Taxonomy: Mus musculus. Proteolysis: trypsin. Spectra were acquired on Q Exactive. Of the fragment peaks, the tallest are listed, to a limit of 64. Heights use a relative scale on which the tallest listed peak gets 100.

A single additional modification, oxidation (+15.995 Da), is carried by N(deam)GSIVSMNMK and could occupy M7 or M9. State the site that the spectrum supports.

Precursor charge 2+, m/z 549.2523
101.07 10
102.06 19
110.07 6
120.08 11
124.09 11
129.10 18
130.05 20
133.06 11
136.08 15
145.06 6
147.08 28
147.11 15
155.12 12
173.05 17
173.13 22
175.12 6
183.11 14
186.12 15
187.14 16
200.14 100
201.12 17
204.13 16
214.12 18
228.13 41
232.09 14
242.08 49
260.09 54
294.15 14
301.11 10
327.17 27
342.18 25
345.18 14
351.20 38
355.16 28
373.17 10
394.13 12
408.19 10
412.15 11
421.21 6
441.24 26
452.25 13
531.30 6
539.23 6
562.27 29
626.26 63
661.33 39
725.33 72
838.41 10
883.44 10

The observation of y2 at 294.15 and y3 at 408.19 is consistent with M9 and inconsistent with M7. The residue carrying it is M9: N(deam)GSIVSMNM(ox)K.

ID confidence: 0.98
Marked peaks: 129.10 = y1-H2O, 145.06 = a2, 147.11 = y1, 173.05 = b2, 232.09 = a3, 242.08 = b3-H2O, 260.09 = b3, 294.15 = y2, 345.18 = a4, 355.16 = b4-H2O, 373.17 = b4, 408.19 = y3, 539.23 = y4, 562.27 = y5-CH4SO, 626.26 = y5, 661.33 = y6-CH4SO, 725.33 = y6, 838.41 = y7